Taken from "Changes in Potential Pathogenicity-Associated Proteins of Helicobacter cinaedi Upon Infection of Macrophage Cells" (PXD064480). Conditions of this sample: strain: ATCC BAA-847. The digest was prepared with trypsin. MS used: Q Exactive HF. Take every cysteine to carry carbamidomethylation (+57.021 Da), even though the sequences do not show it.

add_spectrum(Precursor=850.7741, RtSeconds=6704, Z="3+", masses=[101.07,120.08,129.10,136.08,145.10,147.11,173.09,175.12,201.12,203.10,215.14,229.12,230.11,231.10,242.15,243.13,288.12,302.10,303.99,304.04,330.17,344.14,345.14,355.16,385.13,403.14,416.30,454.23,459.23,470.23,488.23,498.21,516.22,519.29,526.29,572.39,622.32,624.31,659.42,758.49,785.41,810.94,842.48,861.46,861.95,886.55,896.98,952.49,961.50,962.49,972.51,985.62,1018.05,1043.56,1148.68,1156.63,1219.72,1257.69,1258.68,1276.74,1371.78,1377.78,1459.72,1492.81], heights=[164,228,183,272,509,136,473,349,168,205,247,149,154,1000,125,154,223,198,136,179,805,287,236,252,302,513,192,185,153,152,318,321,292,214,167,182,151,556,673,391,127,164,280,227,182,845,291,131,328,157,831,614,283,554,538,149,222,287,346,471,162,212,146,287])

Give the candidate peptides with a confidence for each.
TADDLIEATQDTGAYVQVSGVLKR
Assignment confidence: near certain

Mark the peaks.
886.55 = y8+, 659.42 = y6+, 985.62 = y9+, 1148.68 = y10+, 403.14 = b4+, 145.10 = a2+, 173.09 = b2+, 1276.74 = y12+, 758.49 = y7+, 175.12 = y1+, 961.50 = y18++, 498.21 = b5-H2O+, 488.23 = a5+, 385.13 = b4-H2O+, 516.22 = b5+, 896.98 = y17++, 1492.81 = y14+, 344.14 = int(DDL), 1018.05 = y19++, 136.08 = Imm-Y, 215.14 = int(IE-CO), 345.14 = int(TQD), 861.46 = y16++, 288.12 = b3+, 1219.72 = y11+, 1377.78 = y13+, 302.10 = int(ADD), 416.30 = y3+, 572.39 = y5+, 201.12 = int(DL-CO), 101.07 = Imm-Q, 810.94 = y15++, 230.11 = int(TQ), 243.13 = int(IE), 229.12 = int(DL), 952.49 = y18-H2O++
Further peaks fit a co-eluting peptide: TEVITLAPEQVSVWK (2+), giving 147.11 = y1+, 231.10 = b2+, 330.17 = b3+, 519.29 = y4+, 972.51 = y8+, 1156.63 = y10+, 1257.69 = y11+